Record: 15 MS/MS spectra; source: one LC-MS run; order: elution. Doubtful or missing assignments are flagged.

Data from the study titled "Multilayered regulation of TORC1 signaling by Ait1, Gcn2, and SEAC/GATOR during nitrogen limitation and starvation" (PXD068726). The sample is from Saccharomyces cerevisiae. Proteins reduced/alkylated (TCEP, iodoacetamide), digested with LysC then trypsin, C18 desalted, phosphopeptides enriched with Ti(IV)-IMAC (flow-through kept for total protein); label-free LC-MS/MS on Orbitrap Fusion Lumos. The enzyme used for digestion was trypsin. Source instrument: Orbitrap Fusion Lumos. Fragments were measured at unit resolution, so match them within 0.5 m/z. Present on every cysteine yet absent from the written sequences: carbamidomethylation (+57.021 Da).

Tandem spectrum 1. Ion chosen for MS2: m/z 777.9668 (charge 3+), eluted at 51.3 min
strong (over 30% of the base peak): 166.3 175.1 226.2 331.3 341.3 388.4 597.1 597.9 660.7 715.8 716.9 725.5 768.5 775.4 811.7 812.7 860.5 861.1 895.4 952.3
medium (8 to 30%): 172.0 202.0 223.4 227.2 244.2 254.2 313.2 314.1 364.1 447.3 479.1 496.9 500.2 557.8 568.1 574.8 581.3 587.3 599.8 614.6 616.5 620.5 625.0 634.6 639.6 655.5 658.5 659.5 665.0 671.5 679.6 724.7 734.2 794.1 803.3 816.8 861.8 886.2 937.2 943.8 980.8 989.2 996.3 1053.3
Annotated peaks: 860.5 y15++, 388.4 y6++, 768.5 y13++, 660.7 y11++, 331.3 y2, 811.7 y14++, 166.3 y2++ or b3++, 175.1 y1, 226.2 b2-H2O, 952.3 b18-H3PO4++ or y17-H3PO4++, 775.4 y6, 574.8 y9++, 244.2 b2, 314.1 b3-NH3 or y2-NH3, 724.7 y12++, 313.2 b3-H2O or y2-H2O
Ranked matches:
1. ENSNS[+79.9663]PSSEGNEEDEAEDRR as its M+1 isotope	good
2. ENS[+79.9663]NSPSSEGNEEDEAEDRR as its M+1 isotope	speculative
Too few site-determining ions to place the modification firmly.
Molecular formula: C84H132N29O47P; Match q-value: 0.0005; Residues the ladder does not order: E1-N2, S3-S5, G10-N11, E12-D14, E15-D18

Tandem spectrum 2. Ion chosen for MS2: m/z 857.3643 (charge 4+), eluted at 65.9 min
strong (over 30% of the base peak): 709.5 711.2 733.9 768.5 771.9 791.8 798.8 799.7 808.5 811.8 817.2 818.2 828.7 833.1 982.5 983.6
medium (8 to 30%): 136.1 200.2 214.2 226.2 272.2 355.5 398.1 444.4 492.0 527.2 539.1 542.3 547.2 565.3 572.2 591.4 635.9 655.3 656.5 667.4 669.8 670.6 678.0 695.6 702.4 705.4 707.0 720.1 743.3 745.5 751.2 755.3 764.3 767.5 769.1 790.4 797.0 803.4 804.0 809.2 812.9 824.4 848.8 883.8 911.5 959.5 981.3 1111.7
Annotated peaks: 798.8 y16++, 768.5 b6, 982.5 y9, 709.5 y6, 817.2 b15-H3PO4++, 983.6 y9 isotope, 911.5 y8, 355.5 y6++, 572.2 y5, 272.2 y2, 751.2 b6-NH3, 444.4 y4, 848.8 y17++, 492.0 y9++, 591.4 y11++, 707.0 y14++
Ranked matches:
1. EDERS[+79.9663]AGDDNLSGHS[+79.9663]VPSSGSAQATTHQTAPR as its M+1 isotope	speculative
2. EDERS[+79.9663]AGDDNLS[+79.9663]GHSVPSSGSAQATTHQTAPR as its M+1 isotope	speculative
3. EDERSAGDDNLS[+79.9663]GHS[+79.9663]VPSSGSAQATTHQTAPR as its M+1 isotope	speculative
Too few site-determining ions to place the modification firmly.

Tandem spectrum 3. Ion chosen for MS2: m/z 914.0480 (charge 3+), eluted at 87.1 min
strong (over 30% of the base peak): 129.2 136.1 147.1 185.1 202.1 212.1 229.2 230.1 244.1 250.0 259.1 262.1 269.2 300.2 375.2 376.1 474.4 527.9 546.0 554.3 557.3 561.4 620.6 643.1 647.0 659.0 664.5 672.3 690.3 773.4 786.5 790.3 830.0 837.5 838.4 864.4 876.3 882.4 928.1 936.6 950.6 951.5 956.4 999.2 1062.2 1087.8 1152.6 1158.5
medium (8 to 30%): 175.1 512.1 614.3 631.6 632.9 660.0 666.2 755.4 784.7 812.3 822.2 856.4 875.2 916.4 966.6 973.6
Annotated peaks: 690.3 y6, 375.2 y3, 262.1 y2, 230.1 b2, 561.4 y5, 950.6 y8, 147.1 y1, 202.1 a2, 837.5 y7, 474.4 y4, 951.5 y8 isotope, 212.1 b2-H2O
Ranked matches:
1. NDSNDDNNGNNNNDASNLM[+15.9949]ESVLDK as its M+1 isotope	good
Molecular formula: C103H163N35O51S; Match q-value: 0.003; Residues the ladder does not order: N1-D2, S3-N17

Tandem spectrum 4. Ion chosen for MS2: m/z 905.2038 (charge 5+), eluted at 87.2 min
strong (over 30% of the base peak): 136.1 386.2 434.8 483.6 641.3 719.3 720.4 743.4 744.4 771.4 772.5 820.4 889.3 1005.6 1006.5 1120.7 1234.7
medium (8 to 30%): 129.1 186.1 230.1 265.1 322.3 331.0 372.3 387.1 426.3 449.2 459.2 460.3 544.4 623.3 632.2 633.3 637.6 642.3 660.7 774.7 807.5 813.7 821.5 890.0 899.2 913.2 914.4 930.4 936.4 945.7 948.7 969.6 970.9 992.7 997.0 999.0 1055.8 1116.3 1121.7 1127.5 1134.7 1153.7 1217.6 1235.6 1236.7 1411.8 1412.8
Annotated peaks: 771.4 b6, 772.5 b6 isotope, 719.3 y5, 1120.7 y9, 483.6 b8++, 386.2 b6++, 820.4 y6, 1234.7 y10, 434.8 b7++, 1005.6 y8, 136.1 immonium Y, 1235.6 y10 isotope, 1411.8 b12, 449.2 b3, 1121.7 y9 isotope, 1412.8 b12 isotope, 322.3 y2, 1134.7 b30+++, 459.2 y3, 1055.8 b18++, 821.5 y6 isotope, 265.1 a2
Ranked matches:
1. YERPPQPPPAYDPNHRPPS[+79.9663]SSENS[+79.9663]AAANVNDGQTPYHFR as its M+1 isotope	speculative
2. YERPPQPPPAYDPNHRPPSSS[+79.9663]ENS[+79.9663]AAANVNDGQTPYHFR as its M+1 isotope	speculative
3. YERPPQPPPAYDPNHRPPSS[+79.9663]SENS[+79.9663]AAANVNDGQTPYHFR as its M+1 isotope	speculative
4. YERPPQPPPAYDPNHRPPS[+79.9663]SS[+79.9663]ENSAAANVNDGQTPYHFR as its M+1 isotope	speculative
Too few site-determining ions to place the modification firmly.

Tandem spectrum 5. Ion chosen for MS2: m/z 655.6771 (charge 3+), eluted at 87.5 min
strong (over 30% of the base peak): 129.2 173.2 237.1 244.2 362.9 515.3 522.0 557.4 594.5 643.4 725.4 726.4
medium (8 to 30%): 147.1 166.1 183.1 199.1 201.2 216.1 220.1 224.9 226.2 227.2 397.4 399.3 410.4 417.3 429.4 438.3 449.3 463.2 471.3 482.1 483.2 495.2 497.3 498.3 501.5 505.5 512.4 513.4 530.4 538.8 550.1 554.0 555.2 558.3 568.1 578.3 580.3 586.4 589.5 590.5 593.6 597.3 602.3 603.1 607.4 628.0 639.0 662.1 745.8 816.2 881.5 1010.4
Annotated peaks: 725.4 y7 or b13++, 237.1 b2, 244.2 y2, 129.2 y1-H2O, 515.3 y5, 594.5 b5, 522.0 b10-H3PO4++, 226.2 y2-H2O, 463.2 b4-H2O, 505.5 y10++, 429.4 b8-H3PO4++, 554.0 y11++, 147.1 y1
Ranked matches:
1. VHDELPS[+79.9663]PGKVPLSPSPK as its M+1 isotope	firm
Molecular formula: C85H139N22O29P; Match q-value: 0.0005; Residues the ladder does not order: V1-H2, D3-L5, P6-S7, G9-L13, S14-S16

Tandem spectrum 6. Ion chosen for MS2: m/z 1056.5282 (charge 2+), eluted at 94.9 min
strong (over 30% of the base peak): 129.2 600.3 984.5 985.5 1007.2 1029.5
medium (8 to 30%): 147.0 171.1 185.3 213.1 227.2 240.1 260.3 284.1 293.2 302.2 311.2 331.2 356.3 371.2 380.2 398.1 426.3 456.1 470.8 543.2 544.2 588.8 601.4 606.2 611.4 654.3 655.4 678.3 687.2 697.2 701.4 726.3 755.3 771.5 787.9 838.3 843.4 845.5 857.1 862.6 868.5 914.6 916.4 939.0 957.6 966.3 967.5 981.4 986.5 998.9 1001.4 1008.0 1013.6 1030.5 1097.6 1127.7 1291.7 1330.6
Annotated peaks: 984.5 y10, 1029.5 b10-H3PO4, 129.2 y1-H2O, 1007.2 p-H3PO4++, 985.5 y10 isotope, 600.3 y6, 1030.5 b10-H3PO4 isotope, 543.2 y5, 260.3 y2, 697.2 b6, 331.2 y3, 147.0 y1, 311.2 b3-H3PO4, 701.4 y7, 916.4 b9-H3PO4, 601.4 y6 isotope, 1097.6 y11
Ranked matches:
1. KIS[+79.9663]SSNSTEIPSVTGPDALK as its M+1 isotope	tentative
2. KISS[+79.9663]SNSTEIPSVTGPDALK as its M+1 isotope	speculative
3. KISSS[+79.9663]NSTEIPSVTGPDALK as its M+1 isotope	speculative
4. KISSSNST[+79.9663]EIPSVTGPDALK as its M+1 isotope	speculative
Too few site-determining ions to place the modification firmly.

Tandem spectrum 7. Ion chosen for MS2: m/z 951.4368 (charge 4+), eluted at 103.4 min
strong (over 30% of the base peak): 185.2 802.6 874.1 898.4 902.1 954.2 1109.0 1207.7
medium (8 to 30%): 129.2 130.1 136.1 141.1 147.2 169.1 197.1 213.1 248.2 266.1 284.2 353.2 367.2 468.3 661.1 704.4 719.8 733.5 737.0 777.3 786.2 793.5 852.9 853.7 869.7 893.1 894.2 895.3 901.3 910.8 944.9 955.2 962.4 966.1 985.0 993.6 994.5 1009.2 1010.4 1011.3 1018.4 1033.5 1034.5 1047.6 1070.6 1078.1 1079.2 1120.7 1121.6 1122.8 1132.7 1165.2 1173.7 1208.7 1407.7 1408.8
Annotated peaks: 954.2 y18++, 185.2 a2, 802.6 y15++, 1207.7 y11, 1120.7 y10, 1208.7 y11 isotope, 248.2 y2, 966.1 y26+++, 1121.6 y10 isotope, 910.8 y17++, 962.4 y8, 1079.2 y20++, 147.2 y1, 704.4 y13++, 213.1 b2, 130.1 y1-NH3, 733.5 y6, 1407.7 y13, 1033.5 y9, 661.1 y12++, 1018.4 b9-H2O, 129.2 y1-H2O, 136.1 immonium Y, 1408.8 y13 isotope
Ranked matches:
1. LVPADS[+79.9663]DEEEYETSHISDTPVSLSSANDRESLTK as its M+1 isotope	tentative
2. LVPADSDEEEY[+79.9663]ETSHISDTPVSLSSANDRESLTK as its M+1 isotope	speculative
3. LVPADSDEEEYET[+79.9663]SHISDTPVSLSSANDRESLTK as its M+1 isotope	speculative
Too few site-determining ions to place the modification firmly.

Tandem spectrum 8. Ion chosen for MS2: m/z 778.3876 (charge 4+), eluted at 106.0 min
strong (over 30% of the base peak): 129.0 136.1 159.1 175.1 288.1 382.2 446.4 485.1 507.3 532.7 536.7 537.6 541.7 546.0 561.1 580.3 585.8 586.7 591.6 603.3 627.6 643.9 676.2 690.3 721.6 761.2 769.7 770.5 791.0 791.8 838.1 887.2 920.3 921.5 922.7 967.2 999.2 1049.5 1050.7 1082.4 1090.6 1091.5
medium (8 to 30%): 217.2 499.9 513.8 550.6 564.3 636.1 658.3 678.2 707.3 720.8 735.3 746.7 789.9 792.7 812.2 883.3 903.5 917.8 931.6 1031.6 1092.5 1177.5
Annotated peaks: 585.8 b10++ or b11-H3PO4++, 920.3 y8, 288.1 y2, 446.4 y4, 1049.5 y9, 175.1 y1, 561.1 y5, 382.2 b4-H3PO4, 1050.7 y9 isotope, 690.3 y6, 921.5 y8 isotope, 967.2 b18++, 903.5 y8-NH3, 1177.5 y10, 917.8 b25+++ or b18-H3PO4++, 636.1 b12-H3PO4++, 735.3 b13++, 931.6 b17++
Ranked matches:
1. GRVS[+79.9663]PRPNLLPTTSFSAAQEETEDSALR as its M+1 isotope	good
Molecular formula: C128H210N39O49P; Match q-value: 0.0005; Residues the ladder does not order: G1-T13, S14-A17, E21-T22, S25-A26

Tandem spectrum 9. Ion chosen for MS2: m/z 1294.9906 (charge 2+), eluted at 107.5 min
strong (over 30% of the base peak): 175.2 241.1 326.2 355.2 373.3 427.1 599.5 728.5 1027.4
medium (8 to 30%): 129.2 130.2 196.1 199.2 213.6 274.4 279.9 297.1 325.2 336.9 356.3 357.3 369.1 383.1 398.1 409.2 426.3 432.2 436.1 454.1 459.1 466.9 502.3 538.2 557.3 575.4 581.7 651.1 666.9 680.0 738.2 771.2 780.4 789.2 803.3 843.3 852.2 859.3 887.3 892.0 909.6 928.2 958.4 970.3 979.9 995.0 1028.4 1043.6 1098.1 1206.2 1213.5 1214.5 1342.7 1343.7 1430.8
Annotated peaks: 599.5 y5, 728.5 y6, 241.1 b2-H2O, 355.2 b3-H2O or y3-H2O, 427.1 b4-NH3, 175.2 y1, 373.3 y3 or b3, 1027.4 y9-H3PO4, 1213.5 y10-H3PO4, 843.3 y7, 1028.4 y9-H3PO4 isotope, 426.3 b4-H2O, 274.4 y2, 1214.5 y10-H3PO4 isotope, 502.3 y4, 1342.7 y11-H3PO4, 958.4 y8
Ranked matches:
1. EENAEEDDESEWS[+79.9663]DDEPEVVR as its M+1 isotope	good
2. EENAEEDDES[+79.9663]EWSDDEPEVVR as its M+1 isotope	speculative
Too few site-determining ions to place the modification firmly.
Molecular formula: C101H147N26O52P; Residues the ladder does not order: E1-S13, E18-V19

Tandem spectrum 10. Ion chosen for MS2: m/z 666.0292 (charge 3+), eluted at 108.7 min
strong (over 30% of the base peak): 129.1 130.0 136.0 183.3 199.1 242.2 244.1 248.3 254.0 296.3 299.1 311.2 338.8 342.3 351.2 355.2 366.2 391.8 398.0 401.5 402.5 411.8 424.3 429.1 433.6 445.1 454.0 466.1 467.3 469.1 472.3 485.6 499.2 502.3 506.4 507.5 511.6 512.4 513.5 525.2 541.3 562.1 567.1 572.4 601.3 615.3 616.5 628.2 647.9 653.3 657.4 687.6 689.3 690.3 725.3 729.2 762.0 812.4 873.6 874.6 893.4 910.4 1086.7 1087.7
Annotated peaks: 391.8 b7++, 874.6 b16++, 873.6 y8, 299.1 b3-H3PO4 or b5++, 689.3 y6, 725.3 b6, 812.4 b8-H3PO4, 910.4 b8, 248.3 y2, 562.1 b10++
Ranked matches:
1. KTS[+79.9663]VTQGQLVAIQAELTK as its M+1 isotope	tentative
2. KT[+79.9663]SVTQGQLVAIQAELTK as its M+1 isotope	speculative
3. KTSVT[+79.9663]QGQLVAIQAELTK as its M+1 isotope	speculative
Too few site-determining ions to place the modification firmly.

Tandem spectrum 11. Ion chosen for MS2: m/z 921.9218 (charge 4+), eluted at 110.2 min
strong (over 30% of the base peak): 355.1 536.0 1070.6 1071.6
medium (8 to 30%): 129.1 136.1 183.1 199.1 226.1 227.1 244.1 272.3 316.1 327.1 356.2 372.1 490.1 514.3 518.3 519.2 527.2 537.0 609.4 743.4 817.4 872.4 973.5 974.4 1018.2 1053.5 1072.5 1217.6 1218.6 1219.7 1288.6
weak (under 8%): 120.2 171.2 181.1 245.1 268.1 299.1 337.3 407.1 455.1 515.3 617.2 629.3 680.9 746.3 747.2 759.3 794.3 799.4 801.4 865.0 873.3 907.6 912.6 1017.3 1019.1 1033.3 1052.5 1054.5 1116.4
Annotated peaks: 1070.6 y9, 1071.6 y9 isotope, 536.0 y9++, 355.1 b3-NH3, 514.3 y4, 272.3 y2, 1217.6 y10, 872.4 y7, 244.1 b2, 136.1 immonium Y, 609.4 y10++, 372.1 b3, 227.1 b2-NH3, 1288.6 y11, 973.5 y8, 356.2 b3-NH3 isotope, 226.1 b2-H2O, 743.4 y6, 794.3 b6-H2O, 873.3 y7 isotope, 912.6 y16++, 515.3 y4 isotope, 120.2 immonium F, 629.3 y5
Ranked matches:
1. QDQYYNLNSKTS[+79.9663]GAPIGSFDEAFPTENDNKPR as its M+1 isotope	speculative
2. QDQYYNLNSKTSGAPIGS[+79.9663]FDEAFPTENDNKPR as its M+1 isotope	speculative
3. QDQYYNLNS[+79.9663]KTSGAPIGSFDEAFPTENDNKPR as its M+1 isotope	speculative
4. QDQYYNLNSKT[+79.9663]SGAPIGSFDEAFPTENDNKPR as its M+1 isotope	speculative
Too few site-determining ions to place the modification firmly.

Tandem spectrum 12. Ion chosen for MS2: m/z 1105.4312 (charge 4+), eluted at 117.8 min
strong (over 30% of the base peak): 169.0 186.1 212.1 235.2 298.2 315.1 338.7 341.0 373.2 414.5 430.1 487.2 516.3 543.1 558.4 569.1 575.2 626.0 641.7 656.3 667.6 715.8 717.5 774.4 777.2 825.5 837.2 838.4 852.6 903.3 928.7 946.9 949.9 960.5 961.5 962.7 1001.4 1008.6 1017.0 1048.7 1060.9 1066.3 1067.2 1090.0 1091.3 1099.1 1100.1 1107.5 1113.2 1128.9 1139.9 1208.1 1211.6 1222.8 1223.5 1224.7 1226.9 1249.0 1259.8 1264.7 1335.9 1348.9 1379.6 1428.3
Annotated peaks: 960.5 y9, 373.2 y3, 1048.7 y18++, 1226.9 b20++, 487.2 y4, 903.3 y8, 1107.5 y10, 1066.3 b26+++, 315.1 b3, 186.1 b2, 961.5 y9 isotope, 949.9 b16++, 774.4 y7, 558.4 y5, 430.1 b4
Ranked matches:
1. ANEDIDADMES[+79.9663]EARDREQS[+79.9663]EEEEDIEDFGESEANPEK as its M+1 isotope	good
Molecular formula: C169H259N47O86P2S; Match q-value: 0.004; Residues the ladder does not order: A1-N2, I5-R16, E17-S19, E21-E26, S31-E32, P35-K37

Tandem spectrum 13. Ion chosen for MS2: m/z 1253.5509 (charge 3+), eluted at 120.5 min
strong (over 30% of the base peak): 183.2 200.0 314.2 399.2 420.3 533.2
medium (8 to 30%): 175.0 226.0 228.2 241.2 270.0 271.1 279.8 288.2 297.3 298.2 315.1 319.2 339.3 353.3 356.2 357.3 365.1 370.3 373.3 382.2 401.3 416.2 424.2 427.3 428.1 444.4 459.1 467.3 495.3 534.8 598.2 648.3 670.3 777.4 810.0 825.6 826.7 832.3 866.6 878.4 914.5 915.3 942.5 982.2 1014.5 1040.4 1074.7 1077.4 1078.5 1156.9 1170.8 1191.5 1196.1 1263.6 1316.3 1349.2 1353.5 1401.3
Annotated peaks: 200.0 b2, 314.2 b3, 533.2 y5, 183.2 b2-NH3, 420.3 y4, 399.2 a4, 648.3 y6, 1191.5 y10, 319.2 y3, 914.5 y8, 175.0 y1, 1077.4 y9, 777.4 y7, 427.3 b4, 915.3 y8 isotope
Ranked matches:
1. AQNIESSIIEEEEEAEEQNNS[+79.9663]INYHEDITGSR as its M+1 isotope	fair
2. AQNIES[+79.9663]SIIEEEEEAEEQNNSINYHEDITGSR as its M+1 isotope	speculative
3. AQNIESS[+79.9663]IIEEEEEAEEQNNSINYHEDITGSR as its M+1 isotope	speculative
Too few site-determining ions to place the modification firmly.

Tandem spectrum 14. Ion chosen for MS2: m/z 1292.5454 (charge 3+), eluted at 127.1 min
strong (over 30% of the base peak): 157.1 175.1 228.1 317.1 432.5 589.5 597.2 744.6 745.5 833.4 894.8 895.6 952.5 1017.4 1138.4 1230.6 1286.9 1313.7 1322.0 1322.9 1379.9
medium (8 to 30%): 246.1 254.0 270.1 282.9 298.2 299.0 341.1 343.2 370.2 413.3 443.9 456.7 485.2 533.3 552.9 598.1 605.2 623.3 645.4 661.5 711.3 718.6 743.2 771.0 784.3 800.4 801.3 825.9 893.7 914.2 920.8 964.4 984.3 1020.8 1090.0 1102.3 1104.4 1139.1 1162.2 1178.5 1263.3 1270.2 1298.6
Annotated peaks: 228.1 b3-H2O, 894.8 y16++, 317.1 b4, 589.5 y5, 1322.0 y24-H3PO4++, 1017.4 y18++, 175.1 y1 or b2, 833.4 y7, 157.1 y1-H2O or b2-H2O, 952.5 y17++, 1138.4 y20++, 552.9 y9++, 1104.4 y9, 1270.2 b25-H2O++ or y22-H2O++, 801.3 b9-H2O, 1263.3 y35+++, 246.1 b3, 370.2 b5-H2O
Ranked matches:
1. SSAAASDNDSIDAIS[+79.9663]DLEEDANDGLVDRDEDEGVER as its M+1 isotope	good
Molecular formula: C149H237N44O75P; Residues the ladder does not order: S2-A3, A5-D16, L17-E18, A21-D27, R28-D29, E30-D31, E32-R36

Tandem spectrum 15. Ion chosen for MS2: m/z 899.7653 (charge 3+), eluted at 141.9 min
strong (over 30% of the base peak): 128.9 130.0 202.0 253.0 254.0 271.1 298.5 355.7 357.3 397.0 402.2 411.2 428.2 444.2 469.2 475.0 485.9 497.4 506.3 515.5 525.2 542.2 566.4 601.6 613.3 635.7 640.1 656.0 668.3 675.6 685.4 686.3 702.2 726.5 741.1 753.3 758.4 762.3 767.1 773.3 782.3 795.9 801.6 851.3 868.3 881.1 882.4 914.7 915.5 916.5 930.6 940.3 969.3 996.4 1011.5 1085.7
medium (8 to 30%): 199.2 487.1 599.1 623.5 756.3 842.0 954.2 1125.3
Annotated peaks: 915.5 y8, 202.0 b2, 1085.7 y10, 357.3 y3, 773.3 y15++, 444.2 y4, 402.2 b4, 801.6 y7
Ranked matches:
1. NSSIIILS[+79.9663]DEDESGAGINDIESPLK as its M+1 isotope	tentative
2. NSSIIILSDEDES[+79.9663]GAGINDIESPLK as its M+1 isotope	tentative
Too few site-determining ions to place the modification firmly.